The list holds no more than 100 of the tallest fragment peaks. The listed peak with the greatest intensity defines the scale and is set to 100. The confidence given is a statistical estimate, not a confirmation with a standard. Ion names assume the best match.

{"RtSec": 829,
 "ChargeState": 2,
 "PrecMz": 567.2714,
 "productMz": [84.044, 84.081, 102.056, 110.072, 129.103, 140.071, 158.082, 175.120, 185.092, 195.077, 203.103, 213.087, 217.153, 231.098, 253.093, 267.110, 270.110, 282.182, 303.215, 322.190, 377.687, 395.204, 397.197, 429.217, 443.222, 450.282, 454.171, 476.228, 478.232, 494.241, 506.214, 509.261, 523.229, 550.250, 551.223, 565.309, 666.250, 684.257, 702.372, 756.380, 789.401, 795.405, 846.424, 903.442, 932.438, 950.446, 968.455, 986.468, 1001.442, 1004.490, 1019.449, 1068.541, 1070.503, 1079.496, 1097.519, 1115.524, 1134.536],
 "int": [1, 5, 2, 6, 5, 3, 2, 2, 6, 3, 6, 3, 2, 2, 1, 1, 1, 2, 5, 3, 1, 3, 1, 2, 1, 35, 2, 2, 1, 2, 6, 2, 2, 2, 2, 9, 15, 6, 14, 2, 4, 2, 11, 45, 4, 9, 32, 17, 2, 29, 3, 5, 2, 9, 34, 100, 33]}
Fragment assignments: Imm-E-H2O = 84.044; Imm-K-NH3 = 84.081; a1 = 102.056; Imm-H = 110.072; a2 = 203.103; b2-H2O = 213.087; b2 = 231.098; internal HD = 253.093; b3-H2O = 270.110; y2 = 322.190; y6^2+ = 395.204; y8-H2O^2+ = 443.222; y3 = 450.282; y9-NH3^2+ = 494.241; b6-H2O = 551.223; y4 = 565.309; b7-H2O = 666.250; b7 = 684.257; y5 = 702.372; y6 = 789.401; y7 = 846.424; y8 = 903.442; b9-H2O = 950.446; b9 = 968.455; y9 = 1004.490
Ranked matches:
* ETGGSHDKRF (0.99)
Formula: C47H72N16O17 | Monoisotopic mass: 1132.5261 Da | Error: +1.9 ppm | Intensity explained: 48% | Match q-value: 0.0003 | Measured neutral mass: 1132.528 Da

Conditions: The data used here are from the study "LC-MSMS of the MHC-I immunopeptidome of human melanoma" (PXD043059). The specimen is from Homo sapiens. Sample details: extract: MHC class I immunoprecipitated peptides. Peptides analyzed as is, no protease digest. The measurements were made on orbitrap.